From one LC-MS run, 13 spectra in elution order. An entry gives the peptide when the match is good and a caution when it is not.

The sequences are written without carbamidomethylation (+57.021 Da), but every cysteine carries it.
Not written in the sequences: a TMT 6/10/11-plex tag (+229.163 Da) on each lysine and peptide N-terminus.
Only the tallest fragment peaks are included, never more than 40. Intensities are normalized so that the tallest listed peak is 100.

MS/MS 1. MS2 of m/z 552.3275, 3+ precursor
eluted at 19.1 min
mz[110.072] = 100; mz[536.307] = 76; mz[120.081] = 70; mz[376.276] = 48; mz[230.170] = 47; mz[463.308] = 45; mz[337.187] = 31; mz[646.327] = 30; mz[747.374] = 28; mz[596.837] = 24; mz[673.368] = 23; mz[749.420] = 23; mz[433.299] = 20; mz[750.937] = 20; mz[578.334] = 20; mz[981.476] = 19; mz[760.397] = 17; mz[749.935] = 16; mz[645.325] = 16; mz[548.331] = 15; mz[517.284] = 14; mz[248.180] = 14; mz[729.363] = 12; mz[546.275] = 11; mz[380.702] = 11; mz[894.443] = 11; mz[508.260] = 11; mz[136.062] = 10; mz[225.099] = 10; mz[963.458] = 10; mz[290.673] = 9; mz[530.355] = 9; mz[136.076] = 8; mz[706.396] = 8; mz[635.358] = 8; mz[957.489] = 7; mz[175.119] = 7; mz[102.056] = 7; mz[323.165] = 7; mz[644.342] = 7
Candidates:
1. NRPPLAAGAN[Deamidated]SK [65%]
Ion assignments: 376.28 y1, 463.31 y2, 578.33 y3, 706.40 y5, 596.84 b10++, 380.70 y6-NH3++, 290.67 b3-NH3++, 230.17 intact tag

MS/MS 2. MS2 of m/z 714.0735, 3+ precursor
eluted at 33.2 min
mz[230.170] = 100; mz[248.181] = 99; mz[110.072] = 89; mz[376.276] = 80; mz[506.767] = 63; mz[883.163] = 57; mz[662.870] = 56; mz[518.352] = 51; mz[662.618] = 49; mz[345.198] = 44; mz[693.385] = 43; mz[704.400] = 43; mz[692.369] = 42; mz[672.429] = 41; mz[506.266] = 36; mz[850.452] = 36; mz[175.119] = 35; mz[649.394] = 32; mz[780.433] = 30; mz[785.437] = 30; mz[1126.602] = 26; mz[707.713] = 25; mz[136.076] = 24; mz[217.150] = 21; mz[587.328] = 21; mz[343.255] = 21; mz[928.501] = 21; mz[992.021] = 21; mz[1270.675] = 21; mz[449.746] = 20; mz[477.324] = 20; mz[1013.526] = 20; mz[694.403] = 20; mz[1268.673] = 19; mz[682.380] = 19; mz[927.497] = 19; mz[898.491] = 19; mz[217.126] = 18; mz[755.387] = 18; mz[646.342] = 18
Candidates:
1. N[Deamidated]AIHTYVQAGSHIAAK [15%]
2. IVNSCRQRPGSLGRGPR picked at isotope +1 [10%]
Different peptides fit this precursor.
Ion assignments for the leading candidate: 376.28 y1, 518.35 y3, 345.20 b1, 755.39 b12++, 506.77 b7-NH3++, 110.07 imm H, 136.08 imm Y, 230.17 intact tag

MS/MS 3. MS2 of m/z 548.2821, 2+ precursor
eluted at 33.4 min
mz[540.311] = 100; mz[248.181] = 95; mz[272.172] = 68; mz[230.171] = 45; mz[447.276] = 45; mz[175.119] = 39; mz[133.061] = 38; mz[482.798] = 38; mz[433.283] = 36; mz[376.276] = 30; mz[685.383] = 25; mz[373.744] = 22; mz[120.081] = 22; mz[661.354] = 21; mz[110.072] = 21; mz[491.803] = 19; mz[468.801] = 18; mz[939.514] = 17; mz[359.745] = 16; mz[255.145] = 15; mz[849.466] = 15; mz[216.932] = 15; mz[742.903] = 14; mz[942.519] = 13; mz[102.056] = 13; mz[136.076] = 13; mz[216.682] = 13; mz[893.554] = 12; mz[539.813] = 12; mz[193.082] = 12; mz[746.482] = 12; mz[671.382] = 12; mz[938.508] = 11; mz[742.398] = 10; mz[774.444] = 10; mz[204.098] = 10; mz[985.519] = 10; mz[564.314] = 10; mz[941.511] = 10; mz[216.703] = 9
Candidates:
1. ALSCLESS [45%]
Ion assignments: 193.08 y2, 661.35 b4, 774.44 b5, 102.06 imm E, 230.17 intact tag

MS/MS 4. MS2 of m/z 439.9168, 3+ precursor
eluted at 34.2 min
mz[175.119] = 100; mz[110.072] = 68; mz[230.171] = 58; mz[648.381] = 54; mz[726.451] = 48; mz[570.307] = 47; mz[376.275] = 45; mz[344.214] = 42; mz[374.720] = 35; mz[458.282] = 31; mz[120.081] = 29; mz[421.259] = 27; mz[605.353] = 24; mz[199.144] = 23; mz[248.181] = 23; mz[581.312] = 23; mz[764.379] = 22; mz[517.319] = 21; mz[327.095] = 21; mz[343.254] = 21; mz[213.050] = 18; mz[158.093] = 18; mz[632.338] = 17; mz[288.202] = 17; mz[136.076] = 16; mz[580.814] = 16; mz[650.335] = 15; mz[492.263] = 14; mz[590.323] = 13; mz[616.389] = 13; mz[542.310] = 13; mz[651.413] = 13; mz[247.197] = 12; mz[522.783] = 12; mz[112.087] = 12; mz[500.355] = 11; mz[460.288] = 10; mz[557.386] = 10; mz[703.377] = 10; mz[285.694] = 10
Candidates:
1. NPEPELLVR and a sodium ion in place of a proton (+21.982 Da), position not fixed by the fragments [90%]
Ion assignments: 175.12 y1, 500.36 y4, 374.72 y6++, 344.21 b1, 570.31 b3, 158.09 y1-NH3, 650.34 b4-NH3, 542.31 a3, 112.09 imm R-NH3, 230.17 intact tag

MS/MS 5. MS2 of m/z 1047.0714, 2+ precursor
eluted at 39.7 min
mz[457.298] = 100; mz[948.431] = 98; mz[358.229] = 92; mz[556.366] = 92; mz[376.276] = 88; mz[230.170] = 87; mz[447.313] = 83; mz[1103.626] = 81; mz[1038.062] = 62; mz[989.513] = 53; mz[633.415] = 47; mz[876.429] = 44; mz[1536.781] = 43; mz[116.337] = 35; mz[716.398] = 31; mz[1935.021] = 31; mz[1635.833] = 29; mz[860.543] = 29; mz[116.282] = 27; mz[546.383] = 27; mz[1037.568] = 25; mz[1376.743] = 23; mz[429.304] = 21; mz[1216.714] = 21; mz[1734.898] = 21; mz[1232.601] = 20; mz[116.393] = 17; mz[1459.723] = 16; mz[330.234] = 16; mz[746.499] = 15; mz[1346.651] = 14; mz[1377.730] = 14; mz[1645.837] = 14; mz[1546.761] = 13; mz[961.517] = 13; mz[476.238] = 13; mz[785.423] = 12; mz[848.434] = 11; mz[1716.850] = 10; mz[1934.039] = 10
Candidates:
1. QVVCCIGGENLSVAK picked at isotope +1 [99%]
Ion assignments: 376.28 y1, 447.31 y2, 546.38 y3, 633.42 y4, 746.50 y5, 860.54 y6, 1103.63 y9, 1216.71 y10, 1376.74 y11, 1536.78 y12, 1635.83 y13, 1734.90 y14, 358.23 b1, 457.30 b2, 556.37 b3, 716.40 b4, 876.43 b5, 989.51 b6, 1232.60 b9, 1346.65 b10, 1459.72 b11, 1546.76 b12, 1645.84 b13, 1716.85 b14, 330.23 a1, 429.30 a2, 848.43 a5, 961.52 a6, 1037.57 prec-H2O++, 1038.06 prec-NH3++, 230.17 intact tag

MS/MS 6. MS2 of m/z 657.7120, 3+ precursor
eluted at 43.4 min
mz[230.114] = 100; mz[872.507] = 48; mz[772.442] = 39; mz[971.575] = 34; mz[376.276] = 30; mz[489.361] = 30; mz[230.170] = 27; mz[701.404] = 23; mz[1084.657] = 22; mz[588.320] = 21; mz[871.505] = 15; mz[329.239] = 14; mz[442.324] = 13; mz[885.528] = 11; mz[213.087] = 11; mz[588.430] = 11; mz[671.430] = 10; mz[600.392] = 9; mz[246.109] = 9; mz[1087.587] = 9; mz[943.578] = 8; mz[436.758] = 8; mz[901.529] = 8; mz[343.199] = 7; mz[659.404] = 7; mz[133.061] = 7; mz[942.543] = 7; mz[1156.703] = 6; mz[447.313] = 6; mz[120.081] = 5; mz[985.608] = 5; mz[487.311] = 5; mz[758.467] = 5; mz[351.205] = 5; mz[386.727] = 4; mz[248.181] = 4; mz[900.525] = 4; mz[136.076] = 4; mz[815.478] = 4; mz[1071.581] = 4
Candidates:
1. ASAELALGENS[Dehydrated]EVLK [50%]
2. ASAELALGENSE[Dehydrated]VLK [30%]
3. ASAELALGE[Dehydrated]NSEVLK [10%]
The peaks do not settle the modification site.
Ion assignments for the leading candidate: 376.28 y1, 489.36 y2, 588.43 y3, 588.32 b4, 701.40 b5, 772.44 b6, 885.53 b7, 942.54 b8, 1071.58 b9, 230.17 intact tag

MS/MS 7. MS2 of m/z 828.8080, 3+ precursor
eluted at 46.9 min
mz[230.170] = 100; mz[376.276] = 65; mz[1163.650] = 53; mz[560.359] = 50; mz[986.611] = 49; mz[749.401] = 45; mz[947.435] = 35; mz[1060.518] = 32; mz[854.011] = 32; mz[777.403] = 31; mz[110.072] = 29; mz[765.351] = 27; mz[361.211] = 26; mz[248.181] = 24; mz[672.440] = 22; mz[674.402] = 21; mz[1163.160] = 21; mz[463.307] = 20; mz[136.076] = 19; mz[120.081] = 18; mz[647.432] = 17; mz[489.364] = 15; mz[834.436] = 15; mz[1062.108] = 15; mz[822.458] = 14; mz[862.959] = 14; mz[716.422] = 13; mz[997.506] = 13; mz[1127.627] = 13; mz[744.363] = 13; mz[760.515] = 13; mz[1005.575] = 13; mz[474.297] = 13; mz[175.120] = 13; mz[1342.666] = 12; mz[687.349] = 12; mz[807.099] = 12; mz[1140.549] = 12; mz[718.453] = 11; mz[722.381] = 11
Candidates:
1. MLTSDSFEKPELSALK picked at isotope +1 [99%]
Ion assignments: 376.28 y1, 489.36 y2, 647.43 y4, 760.52 y5, 986.61 y7, 672.44 y8++, 854.01 y11++, 1005.58 y14++, 1062.11 y15++, 361.21 b1, 474.30 b2, 777.40 b5, 1140.55 b8, 749.40 b9++, 120.08 imm F, 230.17 intact tag

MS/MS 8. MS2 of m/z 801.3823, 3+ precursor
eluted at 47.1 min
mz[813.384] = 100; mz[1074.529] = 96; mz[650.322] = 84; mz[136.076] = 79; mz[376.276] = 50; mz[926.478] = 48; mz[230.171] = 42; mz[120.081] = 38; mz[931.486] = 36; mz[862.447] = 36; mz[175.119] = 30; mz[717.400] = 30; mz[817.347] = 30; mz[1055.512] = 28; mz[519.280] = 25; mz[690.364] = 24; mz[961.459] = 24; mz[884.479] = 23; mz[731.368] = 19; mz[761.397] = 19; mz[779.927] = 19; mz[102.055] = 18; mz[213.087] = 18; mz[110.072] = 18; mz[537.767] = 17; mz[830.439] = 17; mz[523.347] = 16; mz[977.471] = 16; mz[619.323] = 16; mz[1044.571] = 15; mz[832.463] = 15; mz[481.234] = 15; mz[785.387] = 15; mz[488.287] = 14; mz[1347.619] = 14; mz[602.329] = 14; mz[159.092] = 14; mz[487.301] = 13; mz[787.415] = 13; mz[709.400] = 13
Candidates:
1. ASMMYLEN[Deamidated]GTPDTAAMALER [95%]
Ion assignments: 175.12 y1, 488.29 y4, 619.32 y5, 690.36 y6, 761.40 y7, 862.45 y8, 977.47 y9, 1074.53 y10, 537.77 y10++, 1347.62 y13, 519.28 b3, 650.32 b4, 813.38 b5, 926.48 b6, 1055.51 b7, 785.39 a5, 213.09 int(PD), 102.06 imm E, 136.08 imm Y, 230.17 intact tag

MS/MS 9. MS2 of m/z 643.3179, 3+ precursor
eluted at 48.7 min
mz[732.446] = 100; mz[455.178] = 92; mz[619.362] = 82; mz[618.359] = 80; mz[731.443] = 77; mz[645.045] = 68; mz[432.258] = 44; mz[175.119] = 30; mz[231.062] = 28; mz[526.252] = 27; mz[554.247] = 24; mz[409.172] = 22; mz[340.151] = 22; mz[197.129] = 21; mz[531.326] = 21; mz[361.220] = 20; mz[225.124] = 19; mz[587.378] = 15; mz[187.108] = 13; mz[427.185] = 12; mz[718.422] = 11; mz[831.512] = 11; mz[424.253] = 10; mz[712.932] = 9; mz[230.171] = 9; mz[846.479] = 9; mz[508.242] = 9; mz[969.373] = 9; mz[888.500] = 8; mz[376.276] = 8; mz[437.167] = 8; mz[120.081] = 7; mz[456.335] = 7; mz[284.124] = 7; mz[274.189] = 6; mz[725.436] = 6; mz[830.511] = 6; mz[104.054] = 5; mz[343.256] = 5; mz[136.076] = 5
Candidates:
1. LLMMAGIDDCYT[Dehydrated]SAR [15%]
2. LLMMAGIDDCYTS[Dehydrated]AR [10%]
3. LLMMAGIDD[Dehydrated]CYTSAR [5%]
4. LLMMAGID[Dehydrated]DCYTSAR [5%]
The peaks do not settle the modification site.
Ion assignments for the leading candidate: 175.12 y1, 969.37 y8, 343.26 b1, 456.34 b2, 587.38 b3, 718.42 b4, 846.48 b6, 104.05 imm M, 136.08 imm Y, 230.17 intact tag

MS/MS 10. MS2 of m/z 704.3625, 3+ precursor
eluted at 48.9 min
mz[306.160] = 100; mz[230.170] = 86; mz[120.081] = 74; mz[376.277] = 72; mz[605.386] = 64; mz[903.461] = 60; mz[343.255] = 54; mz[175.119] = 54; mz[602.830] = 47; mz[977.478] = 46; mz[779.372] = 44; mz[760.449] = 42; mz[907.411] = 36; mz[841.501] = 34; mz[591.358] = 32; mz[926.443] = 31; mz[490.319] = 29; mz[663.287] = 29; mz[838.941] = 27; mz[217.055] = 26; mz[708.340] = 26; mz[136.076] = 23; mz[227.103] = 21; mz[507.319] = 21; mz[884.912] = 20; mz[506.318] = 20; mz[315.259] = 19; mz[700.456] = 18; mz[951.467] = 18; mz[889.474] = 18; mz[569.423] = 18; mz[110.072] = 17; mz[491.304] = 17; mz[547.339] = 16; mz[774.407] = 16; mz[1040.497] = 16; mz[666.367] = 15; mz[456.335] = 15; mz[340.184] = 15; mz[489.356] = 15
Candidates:
1. LFVGNLPPDITEEEMR, carrying a sodium ion in place of a proton (+21.982 Da) at an undetermined site [40%]
Ion assignments: 175.12 y1, 306.16 y2, 907.41 y7, 884.91 y15++, 343.26 b1, 490.32 b2, 760.45 b5, 315.26 a1, 120.08 imm F, 230.17 intact tag

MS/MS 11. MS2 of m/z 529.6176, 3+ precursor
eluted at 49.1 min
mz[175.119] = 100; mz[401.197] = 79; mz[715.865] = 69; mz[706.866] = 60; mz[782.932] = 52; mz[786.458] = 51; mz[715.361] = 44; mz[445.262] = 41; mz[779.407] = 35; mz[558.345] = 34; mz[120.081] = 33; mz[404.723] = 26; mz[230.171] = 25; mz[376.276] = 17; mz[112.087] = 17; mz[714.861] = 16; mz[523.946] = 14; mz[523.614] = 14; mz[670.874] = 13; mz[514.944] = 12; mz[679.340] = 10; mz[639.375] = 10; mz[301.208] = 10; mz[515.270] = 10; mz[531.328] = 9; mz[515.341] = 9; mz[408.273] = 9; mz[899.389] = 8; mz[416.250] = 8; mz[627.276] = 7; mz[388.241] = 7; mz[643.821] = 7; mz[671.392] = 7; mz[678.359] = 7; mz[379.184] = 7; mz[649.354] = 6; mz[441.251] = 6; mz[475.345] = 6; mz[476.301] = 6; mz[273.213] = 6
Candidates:
1. ASGIIDTLFQDR plus a sodium ion in place of a proton (+21.982 Da), site not determined [90%]
Ion assignments: 175.12 y1, 678.36 y5, 779.41 y6, 643.82 y11++, 301.21 b1, 388.24 b2, 445.26 b3, 558.35 b4, 899.39 y7-NH3, 273.21 a1, 523.61 prec-H2O+++, 523.95 prec-NH3+++, 112.09 imm R-NH3, 120.08 imm F, 230.17 intact tag

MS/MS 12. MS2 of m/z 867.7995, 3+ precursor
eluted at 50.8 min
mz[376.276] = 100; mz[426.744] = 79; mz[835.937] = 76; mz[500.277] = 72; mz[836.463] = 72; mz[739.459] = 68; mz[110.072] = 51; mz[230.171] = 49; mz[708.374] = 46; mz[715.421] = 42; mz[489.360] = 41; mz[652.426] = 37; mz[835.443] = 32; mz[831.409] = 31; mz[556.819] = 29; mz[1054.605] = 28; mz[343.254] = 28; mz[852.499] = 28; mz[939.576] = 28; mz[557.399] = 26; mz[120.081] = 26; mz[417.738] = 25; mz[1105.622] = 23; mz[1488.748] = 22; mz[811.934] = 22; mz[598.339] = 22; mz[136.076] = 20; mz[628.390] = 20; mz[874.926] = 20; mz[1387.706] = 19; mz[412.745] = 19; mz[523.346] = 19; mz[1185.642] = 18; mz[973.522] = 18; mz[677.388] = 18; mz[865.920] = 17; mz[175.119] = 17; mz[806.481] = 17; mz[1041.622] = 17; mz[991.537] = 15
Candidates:
1. GELVSHFLTSDMDSLSYLK picked at isotope +1 [99%]
Ion assignments: 376.28 y1, 489.36 y2, 652.43 y3, 739.46 y4, 939.58 y6, 1054.61 y7, 1185.64 y8, 1387.71 y10, 1488.75 y11, 628.39 b4, 715.42 b5, 426.74 b6++, 500.28 b7++, 556.82 b8++, 708.37 b11++, 831.41 b13++, 874.93 b14++, 417.74 b6-H2O++, 598.34 b9-H2O++, 865.92 b14-H2O++, 110.07 imm H, 120.08 imm F, 136.08 imm Y, 230.17 intact tag

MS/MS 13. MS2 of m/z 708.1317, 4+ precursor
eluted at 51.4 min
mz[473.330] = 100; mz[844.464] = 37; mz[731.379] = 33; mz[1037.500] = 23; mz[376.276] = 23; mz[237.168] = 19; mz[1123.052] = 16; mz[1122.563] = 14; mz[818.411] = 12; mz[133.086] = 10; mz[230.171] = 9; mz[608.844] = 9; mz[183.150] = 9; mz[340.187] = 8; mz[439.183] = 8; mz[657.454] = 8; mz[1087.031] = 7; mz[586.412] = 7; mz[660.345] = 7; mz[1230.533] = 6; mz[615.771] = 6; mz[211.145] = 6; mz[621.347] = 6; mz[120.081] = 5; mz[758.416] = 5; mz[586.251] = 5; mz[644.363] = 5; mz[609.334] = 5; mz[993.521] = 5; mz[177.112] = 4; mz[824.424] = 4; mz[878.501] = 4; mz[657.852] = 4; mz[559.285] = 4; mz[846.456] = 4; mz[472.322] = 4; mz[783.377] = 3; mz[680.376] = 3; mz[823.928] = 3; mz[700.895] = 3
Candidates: unknown

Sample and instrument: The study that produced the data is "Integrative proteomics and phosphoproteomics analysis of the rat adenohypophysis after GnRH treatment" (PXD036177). Material from Rattus norvegicus was analysed. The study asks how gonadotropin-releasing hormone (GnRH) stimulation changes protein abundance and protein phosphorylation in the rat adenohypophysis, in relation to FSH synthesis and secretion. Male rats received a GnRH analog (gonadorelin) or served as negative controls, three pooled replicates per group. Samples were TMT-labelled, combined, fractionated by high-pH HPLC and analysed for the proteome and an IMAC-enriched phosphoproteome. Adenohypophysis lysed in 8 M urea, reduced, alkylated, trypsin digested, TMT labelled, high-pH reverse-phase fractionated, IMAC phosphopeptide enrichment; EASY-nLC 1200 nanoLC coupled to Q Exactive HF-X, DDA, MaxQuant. The sample: material: adenohypophysis; multiplexed conditions: negative control and GnRH (gonadorelin) treated. Enzyme: trypsin. Fragmentation method: HCD.